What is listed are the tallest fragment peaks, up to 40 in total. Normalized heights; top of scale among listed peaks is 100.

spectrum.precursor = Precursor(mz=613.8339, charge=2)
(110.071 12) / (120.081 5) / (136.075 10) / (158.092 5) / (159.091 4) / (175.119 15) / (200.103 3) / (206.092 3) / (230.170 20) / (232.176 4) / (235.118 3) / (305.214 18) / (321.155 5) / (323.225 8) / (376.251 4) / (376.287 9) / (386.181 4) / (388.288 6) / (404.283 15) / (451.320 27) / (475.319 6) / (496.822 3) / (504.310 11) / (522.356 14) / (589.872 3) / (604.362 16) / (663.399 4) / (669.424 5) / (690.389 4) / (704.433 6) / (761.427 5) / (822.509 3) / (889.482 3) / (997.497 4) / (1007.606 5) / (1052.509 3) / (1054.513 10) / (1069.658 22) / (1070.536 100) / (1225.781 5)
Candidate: (+304.21)-AQWAQYR, confident, 99%
Calculated mass: 1225.6528 Da
Mass error: +0.3 ppm
Matched intensity: 20%
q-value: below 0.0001
Protein match: Rab GTPase-binding effector protein 1 (Rabep1, O35551)
Position in protein: 141-147
Protein's organism: Mus musculus
Interpreted peaks:
mz,ion
136.075,immonium Y
158.092,y1-NH3
159.091,immonium W
175.119,y1
305.214,intact tag
321.155,y2-NH3
376.251,b1
504.310,b2
690.389,b3
761.427,b4
889.482,b5

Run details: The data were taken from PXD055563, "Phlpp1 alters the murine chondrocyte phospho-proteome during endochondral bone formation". The sample is from Mus musculus. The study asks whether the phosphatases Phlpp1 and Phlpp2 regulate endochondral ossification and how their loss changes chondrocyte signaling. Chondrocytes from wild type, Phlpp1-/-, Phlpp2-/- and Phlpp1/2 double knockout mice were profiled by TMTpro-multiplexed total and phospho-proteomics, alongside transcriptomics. Enzyme: trypsin. Instrument of acquisition: Orbitrap Fusion Lumos.